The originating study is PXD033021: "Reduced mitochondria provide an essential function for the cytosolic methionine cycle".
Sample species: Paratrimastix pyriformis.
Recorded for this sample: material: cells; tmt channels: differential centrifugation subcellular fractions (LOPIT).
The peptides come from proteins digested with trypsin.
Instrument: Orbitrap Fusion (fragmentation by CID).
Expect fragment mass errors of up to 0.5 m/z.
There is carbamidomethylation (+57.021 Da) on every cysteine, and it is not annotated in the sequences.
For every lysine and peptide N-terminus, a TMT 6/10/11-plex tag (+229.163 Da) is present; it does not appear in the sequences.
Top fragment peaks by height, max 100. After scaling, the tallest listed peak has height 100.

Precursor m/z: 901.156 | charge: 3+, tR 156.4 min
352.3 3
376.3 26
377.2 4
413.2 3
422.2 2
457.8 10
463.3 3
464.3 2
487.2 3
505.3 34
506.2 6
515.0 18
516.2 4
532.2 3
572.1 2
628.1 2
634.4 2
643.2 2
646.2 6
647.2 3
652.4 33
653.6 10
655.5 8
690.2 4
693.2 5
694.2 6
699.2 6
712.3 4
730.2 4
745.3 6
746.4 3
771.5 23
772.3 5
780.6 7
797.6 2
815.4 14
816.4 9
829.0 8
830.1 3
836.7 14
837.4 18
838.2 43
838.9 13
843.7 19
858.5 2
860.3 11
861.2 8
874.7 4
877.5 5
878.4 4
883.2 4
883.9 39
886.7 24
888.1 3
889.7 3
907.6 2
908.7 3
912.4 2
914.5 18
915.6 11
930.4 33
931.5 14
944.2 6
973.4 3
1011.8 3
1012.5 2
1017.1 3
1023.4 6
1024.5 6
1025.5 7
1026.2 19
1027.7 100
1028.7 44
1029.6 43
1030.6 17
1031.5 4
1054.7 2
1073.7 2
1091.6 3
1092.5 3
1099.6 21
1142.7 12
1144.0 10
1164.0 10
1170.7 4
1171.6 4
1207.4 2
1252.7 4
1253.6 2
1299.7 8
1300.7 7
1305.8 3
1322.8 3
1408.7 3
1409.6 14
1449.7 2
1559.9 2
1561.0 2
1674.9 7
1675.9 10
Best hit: GLDQSIALPQGSYIVDYFEK
Posterior probability: 99%
Other possibilities: nothing close
Molecular formula: C119[13C]8H195N25[15N]2O37
Theoretical neutral mass: 2700.4416 Da
Bonds covered: 13 of 19
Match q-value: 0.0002
Source protein: Niemann-Pick type protein 1B (PAPYR_1949, A0ABQ8UVJ2)
Neutral mass: 2700.446 Da
Peak identities: {"376.3": "y1", "377.2": "y1 M+1", "457.8": "b7++", "505.3": "y2", "506.2": "y2 M+1", "634.4": "y3-H2O", "652.4": "y3", "653.6": "y3 M+1", "655.5": "b11++", "771.5": "b13-H2O++", "815.4": "y4", "816.4": "y4 M+1", "837.4": "b14++", "838.2": "y12++", "843.7": "b6", "886.7": "b15++", "914.5": "b7", "915.6": "b7 M+1", "930.4": "y5", "931.5": "y5 M+1", "944.2": "b16++", "1012.5": "y6-NH3", "1027.7": "b8", "1028.7": "b8 M+1", "1142.7": "y7", "1164.0": "b19++", "1252.7": "b10", "1253.6": "b10 M+1", "1305.8": "y8", "1449.7": "y10", "1674.9": "y12"}